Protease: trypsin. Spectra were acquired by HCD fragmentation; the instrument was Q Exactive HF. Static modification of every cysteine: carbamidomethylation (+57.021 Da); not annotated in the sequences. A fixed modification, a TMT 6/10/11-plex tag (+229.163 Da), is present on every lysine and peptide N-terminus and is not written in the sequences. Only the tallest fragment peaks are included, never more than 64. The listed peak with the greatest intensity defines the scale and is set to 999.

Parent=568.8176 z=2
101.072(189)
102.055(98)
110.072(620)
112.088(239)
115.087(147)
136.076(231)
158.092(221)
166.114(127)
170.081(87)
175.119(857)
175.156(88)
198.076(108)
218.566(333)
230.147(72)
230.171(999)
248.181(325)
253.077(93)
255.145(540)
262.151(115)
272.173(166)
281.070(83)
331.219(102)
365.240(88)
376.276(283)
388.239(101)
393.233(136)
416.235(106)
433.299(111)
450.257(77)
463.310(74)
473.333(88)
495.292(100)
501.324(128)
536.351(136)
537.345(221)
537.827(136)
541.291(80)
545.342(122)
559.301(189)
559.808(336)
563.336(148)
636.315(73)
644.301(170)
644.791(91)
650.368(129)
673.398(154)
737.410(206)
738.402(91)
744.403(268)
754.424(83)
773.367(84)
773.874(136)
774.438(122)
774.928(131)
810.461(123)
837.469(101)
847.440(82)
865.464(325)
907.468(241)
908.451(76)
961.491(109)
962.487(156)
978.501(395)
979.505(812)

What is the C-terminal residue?
That is arginine (R).

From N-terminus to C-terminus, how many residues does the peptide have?
Length: 8 residues.

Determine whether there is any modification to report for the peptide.
No, none to report.

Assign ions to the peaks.
mz,ion
175.119,y(1)
272.173,y(2)
744.403,y(7)
393.233,b(1)
450.257,b(2)
563.336,b(3)
650.368,b(4)
737.410,b(5)
865.464,b(6)
158.092,y(1)-NH3
255.145,y(2)-NH3
847.440,b(6)-H2O
365.240,a(1)
837.469,a(6)
559.808,precursor-H2O^2
101.072,imm(Q)
112.088,imm(R-NH3)
136.076,imm(Y)
230.171,intact tag

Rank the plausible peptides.
YGLSSQPR
Match probability: 0.99

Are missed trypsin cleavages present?
It has none.